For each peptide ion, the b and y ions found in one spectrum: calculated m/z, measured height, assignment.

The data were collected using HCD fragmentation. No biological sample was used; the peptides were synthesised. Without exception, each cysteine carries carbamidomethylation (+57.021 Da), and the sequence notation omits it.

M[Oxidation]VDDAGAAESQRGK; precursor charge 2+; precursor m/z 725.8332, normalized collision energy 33
[247.111,36](b2) [362.138,17](b3) [477.165,31](b4) [487.754,13](y10++) [545.268,15](y11++) [575.326,24](y5) [602.781,25](y12++) [704.369,29](y6) [775.406,47](y7) [846.443,28](y8)
[903.464,100](y9) [974.501,55](y10) [1089.528,43](y11) [1204.555,71](y12) [1303.624,8](y13)

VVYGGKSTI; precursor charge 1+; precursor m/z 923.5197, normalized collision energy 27
[199.144,13](b2) [362.207,10](b3) [419.229,10](b4) [448.277,29](y4) [476.250,21](b5) [505.298,29](y5) [562.320,55](y6) [604.345,64](b6) [691.377,71](b7) [725.383,100](y7)
[792.425,50](b8) [824.451,11](y8)

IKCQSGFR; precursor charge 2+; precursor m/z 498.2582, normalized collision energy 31
[175.119,11](y1) [242.186,10](b2) [377.669,2](y6++) [379.209,3](y3) [402.217,7](b3) [441.716,49](y7++) [530.276,6](b4) [594.299,18](y5) [754.330,100](y6) [882.425,5](y7)

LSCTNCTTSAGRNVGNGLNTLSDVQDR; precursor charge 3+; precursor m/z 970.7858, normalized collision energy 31
[175.119,61](y1) [201.123,22](b2) [361.154,15](b3) [418.204,13](y3) [517.273,70](y4) [576.245,18](b5) [632.300,14](y5) [719.332,77](y6) [832.416,41](y7) [907.959,33](y17++)
[933.464,50](y8) [943.477,18](y18++) [986.993,33](y19++) [1037.517,43](y20++) [1047.506,66](y9) [1088.041,32](y21++) [1217.612,100](y11) [1225.078,30](y23++) [1275.602,35](y24++) [1388.676,14](y13)

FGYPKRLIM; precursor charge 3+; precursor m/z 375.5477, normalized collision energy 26
[150.058,15](y1) [205.097,4](b2) [263.142,2](y2) [368.160,2](b3) [375.208,7](b6++) [379.241,88](y6++) [431.750,1](b7++) [460.773,12](y7++) [488.292,3](b8++) [489.284,100](y8++)
[532.328,5](y4) [660.423,5](y5) [757.475,36](y6) [862.493,1](b7)

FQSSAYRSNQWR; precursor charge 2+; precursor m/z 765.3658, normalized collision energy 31
[175.119,100](y1) [276.134,63](b2) [361.198,13](y2) [363.166,12](b3) [627.802,16](y10++) [690.332,38](y5) [691.832,12](y11++) [1169.533,26](b10) [1355.613,30](b11)

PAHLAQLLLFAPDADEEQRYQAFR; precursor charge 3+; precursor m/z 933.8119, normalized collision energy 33
[169.097,12](b2) [175.119,70](y1) [306.156,73](b3) [419.240,30](b4) [490.277,35](b5) [613.799,57](y9++) [706.831,58](y11++) [812.871,18](y13++) [844.504,24](b8) [848.390,40](y14++)
[921.924,52](y15++) [978.466,72](y16++) [1035.008,77](y17++) [1091.550,68](y18++) [1155.579,51](y19++) [1191.098,100](y20++) [1247.640,92](y21++)

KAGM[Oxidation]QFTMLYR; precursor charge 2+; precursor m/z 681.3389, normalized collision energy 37
[175.119,95](y1) [200.139,26](b2) [257.161,12](b3) [338.182,36](y2) [451.266,27](y3) [582.307,49](y4) [683.354,85](y5) [830.423,100](y6) [958.482,88](y7) [1024.495,4](b9)
[1162.538,18](y9) [1233.575,10](y10)

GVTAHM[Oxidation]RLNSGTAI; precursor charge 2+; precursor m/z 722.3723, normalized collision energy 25
[157.097,3](b2) [203.139,6](y2) [258.145,9](b3) [304.187,4](y3) [329.182,3](b4) [385.192,2](b7++) [466.241,10](b5) [498.756,8](b9++) [542.272,12](b10++) [558.285,20](y10++)
[562.283,7](y6) [570.783,11](b11++) [593.803,15](y11++) [613.276,5](b6) [621.306,62](b12++) [644.327,34](y12++) [656.825,100](b13++) [675.367,3](y7) [831.468,5](y8) [882.461,8](b8)
[978.504,13](y9) [996.504,8](b9) [1115.563,14](y10) [1140.558,3](b11)

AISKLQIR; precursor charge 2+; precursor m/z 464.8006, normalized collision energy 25
[175.119,14](y1) [185.128,30](b2) [272.160,5](b3) [288.203,4](y2) [329.224,8](y5++) [372.740,91](y6++) [400.255,3](b4) [416.262,9](y3) [429.282,11](y7++) [513.340,5](b5)
[529.346,35](y4) [641.398,4](b6) [657.441,19](y5) [744.473,100](y6) [754.482,4](b7)

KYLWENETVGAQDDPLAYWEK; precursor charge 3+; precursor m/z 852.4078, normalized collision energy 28
[147.113,18](y1) [276.155,18](y2) [405.250,15](b3) [453.740,33](y7++) [462.235,53](y3) [532.756,12](b8++) [591.329,16](b4) [610.801,11](b10++) [625.298,53](y4) [696.335,38](y5)
[720.372,22](b5) [746.359,11](y13++) [809.419,18](y6) [834.414,16](b6) [906.472,100](y7) [963.457,20](b7) [1021.499,34](y8) [1047.494,11](b18++) [1064.505,36](b8) [1136.526,73](y9)
[1163.573,47](b9) [1220.595,27](b10) [1264.584,25](y10) [1291.632,28](b11) [1335.622,11](y11) [1392.643,37](y12) [1649.744,9](b14)

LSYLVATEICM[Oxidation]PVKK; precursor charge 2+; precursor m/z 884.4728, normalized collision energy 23
[147.113,9](y1) [275.208,13](y2) [364.187,37](b3) [471.329,26](y4) [477.271,26](b4) [576.339,37](b5) [618.364,10](y5) [646.341,13](y11++) [647.376,16](b6) [702.883,10](y12++)
[778.395,32](y6) [784.415,31](y13++) [827.931,10](y14++) [877.467,17](b8) [891.479,33](y7) [1020.522,22](y8) [1121.569,58](y9) [1150.581,9](b10) [1192.606,100](y10) [1291.675,43](y11)
[1297.617,14](b11)

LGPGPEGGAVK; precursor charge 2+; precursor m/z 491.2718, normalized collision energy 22
[147.113,2](y1) [171.113,3](b2) [246.181,1](y2) [268.166,1](b3) [325.187,4](b4) [329.182,1](y7++) [357.693,1](y8++) [406.219,100](y9++) [431.261,1](y5) [434.730,21](y10++)
[657.357,7](y7) [714.378,3](y8) [811.431,4](y9) [835.431,1](b10) [868.452,3](y10)

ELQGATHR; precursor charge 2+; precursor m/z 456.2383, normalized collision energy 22
[175.119,8](y1) [243.134,28](b2) [312.178,7](y2) [335.175,60](y6++) [391.717,11](y7++) [413.226,24](y3) [484.263,8](y4) [541.284,100](y5) [669.343,65](y6)